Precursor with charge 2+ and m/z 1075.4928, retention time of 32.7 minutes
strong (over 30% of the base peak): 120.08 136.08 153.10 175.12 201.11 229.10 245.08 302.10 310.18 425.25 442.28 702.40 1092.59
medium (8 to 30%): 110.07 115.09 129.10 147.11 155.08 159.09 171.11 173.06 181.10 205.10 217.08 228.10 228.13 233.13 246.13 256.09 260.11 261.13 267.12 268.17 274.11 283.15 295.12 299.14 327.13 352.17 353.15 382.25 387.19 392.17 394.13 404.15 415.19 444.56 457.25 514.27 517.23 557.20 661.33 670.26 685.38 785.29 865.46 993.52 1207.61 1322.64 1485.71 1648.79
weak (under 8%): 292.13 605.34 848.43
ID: N[Deamidated]GTPMYYDDVQYPYPGIR
Estimated confidence: confident
Runners-up: none close
PTMs: deamidation on N1; Theoretical neutral mass: 2148.9463 Da; Precursor mass error: +11.5 ppm; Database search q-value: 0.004
What each peak is: 425.25 -> y4-NH3, 702.40 -> y6, 136.08 -> Imm-Y, 442.28 -> y4, 1092.59 -> y9, 175.12 -> y1, 865.46 -> y7, 392.17 -> int(PMY), 1485.71 -> y12, 993.52 -> y8, 1322.64 -> y11, 1207.61 -> y10, 394.13 -> int(YDD), 1648.79 -> y13, 268.17 -> int(PGI), 256.09 -> b3-H2O, 785.29 -> int(PMYYDD), 685.38 -> y6-NH3, 557.20 -> int(YYDD), 274.11 -> b3, 353.15 -> b4-H2O, 173.06 -> b2, 848.43 -> y7-NH3, 605.34 -> y5

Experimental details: The study's record names Rattus norvegicus and Clonorchis sinensis. Experimental condition: time: adult stage. The peptides result from digestion with trypsin. Instrument of acquisition: LTQ Orbitrap Elite.